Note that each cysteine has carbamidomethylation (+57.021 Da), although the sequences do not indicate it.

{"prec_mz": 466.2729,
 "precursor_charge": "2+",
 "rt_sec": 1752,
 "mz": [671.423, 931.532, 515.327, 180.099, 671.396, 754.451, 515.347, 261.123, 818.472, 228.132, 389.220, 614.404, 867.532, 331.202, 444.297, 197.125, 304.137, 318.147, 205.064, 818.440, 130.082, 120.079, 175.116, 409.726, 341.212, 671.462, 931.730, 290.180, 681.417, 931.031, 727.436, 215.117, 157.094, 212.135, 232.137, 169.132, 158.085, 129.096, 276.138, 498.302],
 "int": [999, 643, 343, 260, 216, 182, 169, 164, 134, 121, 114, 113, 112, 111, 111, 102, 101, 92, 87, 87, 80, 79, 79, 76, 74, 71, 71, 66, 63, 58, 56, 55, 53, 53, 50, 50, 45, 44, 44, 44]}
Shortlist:
* IM[Oxidation]GVALVGR (0.99)
Mods: oxidation on M2
Molecular formula: C40H74N12O11S
Calculated monoisotopic mass: 930.5321 Da
Precursor error: -0.9 ppm
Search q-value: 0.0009
Taxon: Mus musculus
Residues whose order the peaks leave open: none
Explained peaks: 157.094 int(GV), 175.116 y1, 197.125 b2-CH4SO, 205.064 int(M[Oxidation]G), 215.117 y2-NH3, 228.132 int(GVA), 232.137 y2, 261.123 b2, 318.147 b3, 331.202 y3, 409.726 y8 2+, 444.297 y4, 498.302 y5-NH3, 515.327 y5, 614.404 y6, 671.423 y7, 754.451 y8-CH4SO, 818.440 y8, 931.532 p

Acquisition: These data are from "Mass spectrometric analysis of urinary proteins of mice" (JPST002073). The specimen is from Mus musculus. The study identifies urinary proteins that rise when proximal tubular endocytic uptake via megalin is lost. Urine from conditional megalin knockout mice was compared with control mice, and urine from cilastatin-treated C57BL/6J mice with vehicle-treated mice, with four mice per group and two injections per sample. Sample conditions: material: urine. Proteolysis was carried out with trypsin. The instrument in this experiment was TripleTOF 5600.